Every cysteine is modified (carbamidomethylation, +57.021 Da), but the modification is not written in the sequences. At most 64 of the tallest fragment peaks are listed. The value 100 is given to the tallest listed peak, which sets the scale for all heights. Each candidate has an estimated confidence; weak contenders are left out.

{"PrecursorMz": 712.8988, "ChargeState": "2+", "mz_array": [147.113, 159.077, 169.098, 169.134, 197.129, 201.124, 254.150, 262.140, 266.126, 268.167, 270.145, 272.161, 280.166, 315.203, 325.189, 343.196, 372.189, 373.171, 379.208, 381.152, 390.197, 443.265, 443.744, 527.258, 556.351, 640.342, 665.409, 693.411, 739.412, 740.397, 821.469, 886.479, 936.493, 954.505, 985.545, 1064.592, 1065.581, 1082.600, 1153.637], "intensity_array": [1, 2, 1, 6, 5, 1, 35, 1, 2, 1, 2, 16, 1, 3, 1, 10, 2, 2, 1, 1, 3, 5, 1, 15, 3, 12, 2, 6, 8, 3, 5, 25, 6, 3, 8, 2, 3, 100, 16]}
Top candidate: ASLAPVFVLHQDK
Estimated confidence: 99%
Other contenders: n/a
Precursor error: +0.5 ppm; Bonds covered: 11 of 12; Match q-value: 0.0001; Protein: Nicotinamide riboside kinase 2 (LOC113499192, A0A7E5W418); Location: 42-54; Species: Trichoplusia ni; Residues whose order the peaks leave open: A1-S2
Assignments: 1082.600 [y9+]; 254.150 [b3-H2O+]; 886.479 [y7+]; 272.161 [b3+]; 1153.637 [y10+]; 527.258 [y4+]; 640.342 [y5+]; 343.196 [b4+]; 985.545 [y8+]; 739.412 [y6+]; 169.134 [internal-PV-CO]; 693.411 [internal-PVFVLH]; 443.265 [internal-PVFV]; 197.129 [internal-PV]; 556.351 [internal-PVFVL]; 1065.581 [y9-NH3+]; 390.197 [y3+]; 315.203 [a4+]; 159.077 [b2+]; 1064.592 [y9-H2O+]; 373.171 [y3-NH3+]; 372.189 [y3-H2O+]; 266.126 [internal-HQ]; 169.098 [internal-AP]; 201.124 [internal-SL]; 379.208 [internal-LHQ]; 381.152 [internal-HQD]; 262.140 [y2+]; 268.167 [internal-APV]; 147.113 [y1+]; 443.744 [y7++]; 325.189 [b4-H2O+]

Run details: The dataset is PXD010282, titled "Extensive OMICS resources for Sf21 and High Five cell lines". Organisms in this study: Spodoptera frugiperda and Trichoplusia ni. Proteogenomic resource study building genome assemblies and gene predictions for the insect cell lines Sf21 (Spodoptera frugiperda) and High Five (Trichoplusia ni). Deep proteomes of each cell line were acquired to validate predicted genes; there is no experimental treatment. Experimental condition: strain: High Five; material: cells; extract: tryptic peptides, high pH reversed-phase prefractionated; method: MaxQuant Andromeda peak list, HCD FTMS. Cleaved with trypsin. Peaks come from MaxQuant's processed lists, in which most multiply charged fragments are given as 1+.